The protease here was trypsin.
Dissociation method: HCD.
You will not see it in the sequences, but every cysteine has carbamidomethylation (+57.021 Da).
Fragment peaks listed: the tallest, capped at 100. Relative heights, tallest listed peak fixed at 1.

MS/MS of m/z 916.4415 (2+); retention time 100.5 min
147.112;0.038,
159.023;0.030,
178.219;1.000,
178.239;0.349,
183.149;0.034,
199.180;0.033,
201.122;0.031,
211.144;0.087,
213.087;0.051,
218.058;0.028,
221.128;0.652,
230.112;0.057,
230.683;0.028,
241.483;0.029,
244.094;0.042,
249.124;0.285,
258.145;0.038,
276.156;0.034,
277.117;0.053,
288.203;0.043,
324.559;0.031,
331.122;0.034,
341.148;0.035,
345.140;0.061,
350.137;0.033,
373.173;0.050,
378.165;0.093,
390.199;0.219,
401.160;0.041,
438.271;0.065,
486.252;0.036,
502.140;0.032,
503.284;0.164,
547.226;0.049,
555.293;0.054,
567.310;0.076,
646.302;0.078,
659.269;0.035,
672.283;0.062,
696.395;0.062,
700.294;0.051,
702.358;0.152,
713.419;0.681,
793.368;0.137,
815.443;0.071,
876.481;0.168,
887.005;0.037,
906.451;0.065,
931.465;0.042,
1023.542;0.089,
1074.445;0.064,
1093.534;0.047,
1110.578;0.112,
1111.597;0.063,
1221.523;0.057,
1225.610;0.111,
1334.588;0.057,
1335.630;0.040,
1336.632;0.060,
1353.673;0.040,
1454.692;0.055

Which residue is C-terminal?
K = lysine.

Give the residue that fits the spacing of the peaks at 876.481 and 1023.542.
The residue matching the gap of 147.061 is phenylalanine (F), residue mass 147.068.

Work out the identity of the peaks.
147.112 (y1), 183.149 (int(PL-CO)), 211.144 (int(PL)), 221.128 (a2), 230.112 (int(TQ)), 244.094 (int(QD)), 249.124 (b2), 258.145 (y2-H2O), 276.156 (y2), 277.117 (int(FE)), 345.140 (int(TQD)), 350.137 (int(DSF)), 373.173 (y3-NH3), 378.165 (b3), 390.199 (y3), 438.271 (int(PLLN)), 486.252 (y4-NH3), 503.284 (y4), 567.310 (int(PLLNE)), 696.395 (y6-NH3), 713.419 (y6), 876.481 (y7), 1023.542 (y8), 1110.578 (y9), 1225.610 (y10), 1336.632 (y11-NH3), 1353.673 (y11), 1454.692 (y12)

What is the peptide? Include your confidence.
* TFETQDSFYPLLNEK - 99%

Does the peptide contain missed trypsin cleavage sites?
Count: 0.